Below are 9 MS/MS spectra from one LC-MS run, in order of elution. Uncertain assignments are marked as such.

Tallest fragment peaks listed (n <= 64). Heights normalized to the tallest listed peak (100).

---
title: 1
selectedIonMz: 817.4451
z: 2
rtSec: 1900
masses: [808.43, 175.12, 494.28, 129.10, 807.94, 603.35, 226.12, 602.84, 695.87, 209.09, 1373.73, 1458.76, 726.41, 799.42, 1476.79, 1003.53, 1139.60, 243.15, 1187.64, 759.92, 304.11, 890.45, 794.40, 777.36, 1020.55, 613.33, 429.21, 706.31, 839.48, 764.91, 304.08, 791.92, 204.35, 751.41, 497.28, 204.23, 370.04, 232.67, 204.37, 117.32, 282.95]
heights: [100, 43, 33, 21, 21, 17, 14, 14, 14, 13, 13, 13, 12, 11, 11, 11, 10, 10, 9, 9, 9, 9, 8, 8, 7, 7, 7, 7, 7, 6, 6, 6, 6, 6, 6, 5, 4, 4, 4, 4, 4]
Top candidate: NKGEALLIANDYRR selected as M+1, probability 0.99
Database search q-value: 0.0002 | Neutral mass: 1632.876 Da (M+1 peak)
Matched peaks: 175.12 is y1, 226.12 is b2-NH3, 243.15 is b2, 429.21 is b4, 494.28 is y3, 602.84 is y10++, 603.35 is y10++ isotope, 613.33 is b6, 695.87 is y12++, 706.31 is y5-NH3, 726.41 is b7, 751.41 is y13-NH3++, 759.92 is y13++, 777.36 is y6-NH3, 794.40 is y6, 807.94 is parent-H2O++, 808.43 is parent-NH3++, 839.48 is b8, 890.45 is y7-NH3, 1003.53 is y8-NH3, 1020.55 is y8, 1139.60 is b11, 1187.64 is y10-NH3, 1373.73 is y12-NH3, 1458.76 is b13

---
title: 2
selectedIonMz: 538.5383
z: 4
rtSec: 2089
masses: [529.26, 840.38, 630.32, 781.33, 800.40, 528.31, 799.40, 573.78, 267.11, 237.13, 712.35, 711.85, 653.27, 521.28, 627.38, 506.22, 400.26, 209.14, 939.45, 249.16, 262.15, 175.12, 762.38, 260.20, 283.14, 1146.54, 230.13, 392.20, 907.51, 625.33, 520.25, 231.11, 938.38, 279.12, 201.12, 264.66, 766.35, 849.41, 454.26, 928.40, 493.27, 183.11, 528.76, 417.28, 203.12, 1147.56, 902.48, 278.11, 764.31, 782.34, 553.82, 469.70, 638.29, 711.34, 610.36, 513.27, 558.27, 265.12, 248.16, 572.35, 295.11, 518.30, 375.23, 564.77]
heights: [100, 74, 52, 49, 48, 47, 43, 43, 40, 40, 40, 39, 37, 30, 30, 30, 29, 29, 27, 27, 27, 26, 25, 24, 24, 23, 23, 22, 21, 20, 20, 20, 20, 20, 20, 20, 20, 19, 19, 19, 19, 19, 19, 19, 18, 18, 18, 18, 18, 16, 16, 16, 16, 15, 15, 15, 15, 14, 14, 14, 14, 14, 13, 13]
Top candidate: KGTIQVTYLDENFKQHTK selected as M+1, probability 0.99
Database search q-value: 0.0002 | Neutral mass: 2150.124 Da (M+1 peak)
Matched peaks: 248.16 is y2, 264.66 is b5++, 400.26 is b4, 513.27 is y4, 528.31 is b5, 564.77 is y9-H2O++, 573.78 is y9++, 610.36 is b6-NH3, 627.38 is b6, 630.32 is y10++, 711.85 is y11++, 712.35 is y11++ isotope, 762.38 is y12++, 902.48 is y7, 1146.54 is y9

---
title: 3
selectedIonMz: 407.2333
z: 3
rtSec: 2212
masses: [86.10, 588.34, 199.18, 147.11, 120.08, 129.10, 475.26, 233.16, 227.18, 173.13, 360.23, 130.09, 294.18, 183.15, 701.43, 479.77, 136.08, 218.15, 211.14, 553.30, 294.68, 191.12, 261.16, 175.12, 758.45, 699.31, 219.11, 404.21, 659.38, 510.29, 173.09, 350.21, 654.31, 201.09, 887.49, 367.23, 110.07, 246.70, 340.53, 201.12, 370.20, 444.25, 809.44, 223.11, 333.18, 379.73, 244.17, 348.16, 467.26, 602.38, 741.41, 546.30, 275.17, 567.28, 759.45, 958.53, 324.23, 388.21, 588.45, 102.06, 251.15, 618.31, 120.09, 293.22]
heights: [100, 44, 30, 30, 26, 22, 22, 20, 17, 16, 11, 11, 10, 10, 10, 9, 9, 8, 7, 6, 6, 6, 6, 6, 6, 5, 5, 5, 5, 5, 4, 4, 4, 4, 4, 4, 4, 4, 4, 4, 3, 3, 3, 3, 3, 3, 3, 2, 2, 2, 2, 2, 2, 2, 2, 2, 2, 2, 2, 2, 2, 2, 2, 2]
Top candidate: IFAEVIRQDK selected as M+1, probability 0.99
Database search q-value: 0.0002 | Neutral mass: 1218.678 Da (M+1 peak)
Matched peaks: 86.10 is Imm-L/I, 102.06 is Imm-E, 120.08 is Imm-F, 129.10 is y1-H2O, 130.09 is y1-NH3, 147.11 is y1, 173.09 is int(AE-CO), 191.12 is int(FA-CO), 201.09 is int(AE), 219.11 is int(FA), 233.16 is a2, 261.16 is b2, 348.16 is int(FAE), 379.73 is y6++, 444.25 is y7++, 479.77 is y8++, 546.30 is y4, 553.30 is y9++, 659.38 is y5, 758.45 is y6, 887.49 is y7, 958.53 is y8

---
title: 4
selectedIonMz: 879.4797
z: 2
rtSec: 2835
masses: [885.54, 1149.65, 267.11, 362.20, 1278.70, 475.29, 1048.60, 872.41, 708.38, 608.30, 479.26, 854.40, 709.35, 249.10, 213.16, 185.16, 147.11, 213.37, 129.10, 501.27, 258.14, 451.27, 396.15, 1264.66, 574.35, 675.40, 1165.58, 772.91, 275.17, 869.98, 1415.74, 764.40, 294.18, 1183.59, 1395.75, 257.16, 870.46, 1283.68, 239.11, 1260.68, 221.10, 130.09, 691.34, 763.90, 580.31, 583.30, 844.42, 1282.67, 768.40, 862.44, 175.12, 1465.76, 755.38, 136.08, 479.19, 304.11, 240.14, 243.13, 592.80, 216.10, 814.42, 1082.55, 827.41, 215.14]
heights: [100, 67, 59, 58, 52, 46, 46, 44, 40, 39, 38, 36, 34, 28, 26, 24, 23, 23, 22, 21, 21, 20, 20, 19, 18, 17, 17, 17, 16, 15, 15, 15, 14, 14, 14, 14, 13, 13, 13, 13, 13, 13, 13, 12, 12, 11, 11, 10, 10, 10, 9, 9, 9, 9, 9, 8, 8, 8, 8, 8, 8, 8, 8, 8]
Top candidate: LVEHETYPLTVLSQK selected as M+1, probability 0.99
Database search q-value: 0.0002 | Neutral mass: 1756.945 Da (M+1 peak)
Matched peaks: 129.10 is y1-H2O, 130.09 is y1-NH3, 136.08 is Imm-Y, 147.11 is y1, 185.16 is a2, 213.16 is b2, 215.14 is int(LT), 216.10 is int(SQ), 239.11 is int(EH-CO), 249.10 is int(EH-H2O), 257.16 is y2-H2O, 258.14 is y2-NH3, 267.11 is int(EH), 275.17 is y2, 362.20 is y3, 396.15 is int(EHE), 451.27 is a4, 475.29 is y4, 479.26 is b4, 574.35 is y5, 580.31 is a5, 583.30 is b10-H2O++, 608.30 is b5, 675.40 is y6, 691.34 is b6-H2O, 708.38 is y12++, 709.35 is b6, 763.90 is y13-H2O++, 764.40 is y13-NH3++, 772.91 is y13++, 844.42 is a7, 854.40 is b7-H2O, 869.98 is parent-H2O++, 870.46 is parent-NH3++, 872.41 is b7, 885.54 is y8, 1048.60 is y9, 1082.55 is b9, 1149.65 is y10, 1165.58 is b10-H2O, 1183.59 is b10, 1260.68 is y11-H2O, 1264.66 is b11-H2O, 1278.70 is y11, 1282.67 is b11, 1283.68 is b11 isotope, 1395.75 is b12, 1415.74 is y12

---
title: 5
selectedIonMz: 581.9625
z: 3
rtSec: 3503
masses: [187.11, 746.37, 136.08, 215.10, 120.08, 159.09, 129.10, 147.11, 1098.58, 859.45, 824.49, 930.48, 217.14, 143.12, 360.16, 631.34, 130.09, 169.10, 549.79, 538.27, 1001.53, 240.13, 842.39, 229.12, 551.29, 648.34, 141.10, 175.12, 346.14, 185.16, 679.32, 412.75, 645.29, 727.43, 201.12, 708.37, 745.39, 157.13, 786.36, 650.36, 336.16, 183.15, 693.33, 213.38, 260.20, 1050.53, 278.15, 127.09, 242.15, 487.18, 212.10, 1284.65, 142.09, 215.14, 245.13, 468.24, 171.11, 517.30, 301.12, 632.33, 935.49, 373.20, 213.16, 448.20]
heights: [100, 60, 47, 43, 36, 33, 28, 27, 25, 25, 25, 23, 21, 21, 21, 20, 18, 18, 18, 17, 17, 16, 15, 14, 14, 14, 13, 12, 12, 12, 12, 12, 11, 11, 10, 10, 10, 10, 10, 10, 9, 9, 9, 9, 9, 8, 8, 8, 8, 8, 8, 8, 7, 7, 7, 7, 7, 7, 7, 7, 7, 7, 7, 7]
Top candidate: DVMIDAPAAIDNEQLK selected as M+1, probability 0.99
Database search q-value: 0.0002 | Neutral mass: 1742.866 Da (M+1 peak)
Matched peaks: 129.10 is y1-H2O, 130.09 is y1-NH3, 141.10 is int(AP-CO), 147.11 is y1, 169.10 is int(AP), 187.11 is a2, 201.12 is int(ID-CO), 215.10 is b2, 217.14 is int(MI-CO), 229.12 is int(ID), 240.13 is int(APA), 242.15 is int(QL), 245.13 is int(MI), 260.20 is y2, 346.14 is b3, 360.16 is int(MID), 468.24 is int(PAAID), 487.18 is int(DNEQ), 517.30 is y4, 549.79 is y10++, 631.34 is y5, 645.29 is b6, 746.37 is y6, 859.45 is y7, 930.48 is y8, 1001.53 is y9, 1098.58 is y10, 1284.65 is y12

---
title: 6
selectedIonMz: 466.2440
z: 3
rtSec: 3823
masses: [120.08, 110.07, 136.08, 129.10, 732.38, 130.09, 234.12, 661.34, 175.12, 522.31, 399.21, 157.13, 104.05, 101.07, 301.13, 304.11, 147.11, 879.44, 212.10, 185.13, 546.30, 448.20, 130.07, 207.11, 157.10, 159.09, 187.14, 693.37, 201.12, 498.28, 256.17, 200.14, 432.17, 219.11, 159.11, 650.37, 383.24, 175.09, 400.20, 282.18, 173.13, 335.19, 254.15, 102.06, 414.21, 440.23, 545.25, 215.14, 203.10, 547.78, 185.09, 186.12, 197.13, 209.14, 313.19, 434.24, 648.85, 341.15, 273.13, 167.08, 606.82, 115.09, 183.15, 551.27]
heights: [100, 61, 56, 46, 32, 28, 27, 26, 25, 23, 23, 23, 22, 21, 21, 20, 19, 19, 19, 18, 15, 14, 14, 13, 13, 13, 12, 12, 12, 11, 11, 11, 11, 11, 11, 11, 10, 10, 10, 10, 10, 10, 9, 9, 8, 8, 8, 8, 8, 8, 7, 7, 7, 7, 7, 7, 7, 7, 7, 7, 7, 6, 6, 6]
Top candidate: NFAALFAYVSHR selected as M+1, probability 0.98
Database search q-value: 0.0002 | Neutral mass: 1395.710 Da (M+1 peak)
Matched peaks: 110.07 is Imm-H, 120.08 is Imm-F, 136.08 is Imm-Y, 175.12 is y1, 234.12 is a2, 256.17 is int(AAL), 399.21 is y3, 440.23 is y7++, 498.28 is y4, 661.34 is y5, 732.38 is y6, 879.44 is y7

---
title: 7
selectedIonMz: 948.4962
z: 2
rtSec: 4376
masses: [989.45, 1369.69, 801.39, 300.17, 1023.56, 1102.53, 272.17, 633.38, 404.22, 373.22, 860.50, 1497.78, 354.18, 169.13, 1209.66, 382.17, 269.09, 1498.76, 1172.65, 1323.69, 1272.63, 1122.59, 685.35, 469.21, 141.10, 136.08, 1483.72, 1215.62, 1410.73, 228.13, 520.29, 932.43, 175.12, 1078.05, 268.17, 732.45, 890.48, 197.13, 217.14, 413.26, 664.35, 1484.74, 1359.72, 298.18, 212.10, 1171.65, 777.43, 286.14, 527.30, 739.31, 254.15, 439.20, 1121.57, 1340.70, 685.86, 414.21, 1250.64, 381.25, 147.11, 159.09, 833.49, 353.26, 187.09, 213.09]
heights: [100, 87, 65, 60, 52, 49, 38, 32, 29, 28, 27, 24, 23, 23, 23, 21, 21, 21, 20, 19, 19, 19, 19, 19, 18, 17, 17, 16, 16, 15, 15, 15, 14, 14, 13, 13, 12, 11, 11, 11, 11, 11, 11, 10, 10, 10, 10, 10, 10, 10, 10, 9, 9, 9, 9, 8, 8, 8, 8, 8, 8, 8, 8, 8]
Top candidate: unidentified
Neutral mass: 1894.978 Da

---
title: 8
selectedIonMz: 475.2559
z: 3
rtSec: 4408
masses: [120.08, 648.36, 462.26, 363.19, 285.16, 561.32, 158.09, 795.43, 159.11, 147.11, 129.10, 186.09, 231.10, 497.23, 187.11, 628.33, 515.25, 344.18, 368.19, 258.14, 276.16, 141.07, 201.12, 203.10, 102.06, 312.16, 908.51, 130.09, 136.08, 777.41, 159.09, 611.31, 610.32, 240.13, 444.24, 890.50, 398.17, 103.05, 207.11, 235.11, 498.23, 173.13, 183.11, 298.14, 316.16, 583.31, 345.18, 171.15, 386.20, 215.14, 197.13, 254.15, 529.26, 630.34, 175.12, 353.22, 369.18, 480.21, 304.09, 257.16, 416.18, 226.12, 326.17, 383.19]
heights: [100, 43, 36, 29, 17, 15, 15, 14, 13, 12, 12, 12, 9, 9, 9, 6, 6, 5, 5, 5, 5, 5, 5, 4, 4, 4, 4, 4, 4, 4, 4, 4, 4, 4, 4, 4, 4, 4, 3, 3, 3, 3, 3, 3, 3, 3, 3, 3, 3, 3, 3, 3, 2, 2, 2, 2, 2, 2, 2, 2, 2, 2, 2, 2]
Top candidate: NAVTELFSVVSEK selected as M+1, probability 0.99
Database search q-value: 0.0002 | Neutral mass: 1422.746 Da (M+1 peak)
Matched peaks: 102.06 is Imm-E, 120.08 is Imm-F, 129.10 is y1-H2O, 130.09 is y1-NH3, 147.11 is y1, 158.09 is a2, 159.11 is int(SV-CO), 173.13 is int(VT-CO), 183.11 is int(VT-H2O), 186.09 is b2, 187.11 is int(SV), 201.12 is int(VT), 203.10 is int(TE-CO), 207.11 is int(FS-CO), 231.10 is int(TE), 235.11 is int(FS), 257.16 is a3, 258.14 is y2-H2O, 276.16 is y2, 285.16 is b3, 326.17 is int(TEL-H2O), 344.18 is int(TEL), 345.18 is y3-H2O, 363.19 is y3, 368.19 is b4-H2O, 386.20 is b4, 444.24 is y4-H2O, 462.26 is y4, 497.23 is b5-H2O, 515.25 is b5, 561.32 is y5, 610.32 is b6-H2O, 628.33 is b6, 630.34 is y6-H2O, 648.36 is y6, 777.41 is y7-H2O, 795.43 is y7, 890.50 is y8-H2O, 908.51 is y8

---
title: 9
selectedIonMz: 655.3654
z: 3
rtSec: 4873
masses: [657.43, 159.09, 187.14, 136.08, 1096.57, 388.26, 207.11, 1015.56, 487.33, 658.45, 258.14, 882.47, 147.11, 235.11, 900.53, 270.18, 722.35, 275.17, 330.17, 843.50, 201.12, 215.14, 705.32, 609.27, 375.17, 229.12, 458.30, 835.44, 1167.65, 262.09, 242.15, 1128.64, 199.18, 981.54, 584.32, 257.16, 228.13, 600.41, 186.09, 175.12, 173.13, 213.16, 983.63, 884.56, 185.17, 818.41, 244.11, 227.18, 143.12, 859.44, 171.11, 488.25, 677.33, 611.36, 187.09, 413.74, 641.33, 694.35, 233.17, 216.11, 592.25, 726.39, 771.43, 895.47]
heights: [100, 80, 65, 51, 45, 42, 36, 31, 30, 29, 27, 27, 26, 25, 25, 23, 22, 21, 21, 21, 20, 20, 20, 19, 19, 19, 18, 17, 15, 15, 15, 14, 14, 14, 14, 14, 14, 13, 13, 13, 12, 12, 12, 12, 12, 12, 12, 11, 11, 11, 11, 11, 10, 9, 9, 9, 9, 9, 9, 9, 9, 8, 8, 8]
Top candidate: AYLNM[Oxidation]LLLDGWGLVLQK selected as M+1, probability 0.99
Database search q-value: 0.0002 | Neutral mass: 1963.074 Da (M+1 peak)
Matched peaks: 136.08 is Imm-Y, 143.12 is int(GL-CO), 147.11 is y1, 159.09 is Imm-W, 171.11 is int(GL), 185.17 is int(LV-CO), 199.18 is int(LL-CO), 201.12 is int(LD-CO), 207.11 is a2, 213.16 is int(LV), 216.11 is int(GW-CO), 227.18 is int(LL), 228.13 is int(LN), 229.12 is int(LD), 235.11 is b2, 242.15 is int(LQ), 244.11 is int(GW), 257.16 is y2-H2O, 258.14 is y2-NH3, 262.09 is int(NM[Oxidation]), 270.18 is int(GLV), 275.17 is y2, 375.17 is int(LNM[Oxidation]), 388.26 is y3, 413.74 is y7-NH3++, 487.33 is y4, 488.25 is int(LNM[Oxidation]L), 592.25 is b5-NH3, 600.41 is y5, 609.27 is b5, 657.43 is y6, 705.32 is b6-NH3, 722.35 is b6, 818.41 is b7-NH3, 835.44 is b7, 843.50 is y7, 900.53 is y8, 1015.56 is y9, 1128.64 is y10

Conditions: Material from Maribacter sp. MAR_2009_72 was analysed. The sample: strain: MAR_2009_72 (DSM 29384); material: cells; medium: HaHa_100V with 0.3 g/L casamino acids; treatment: galactose; dose: 2 g/L; time: harvest at OD600 0.25. Digest: trypsin. The spectra come from Q Exactive HF, and fragmentation was by HCD.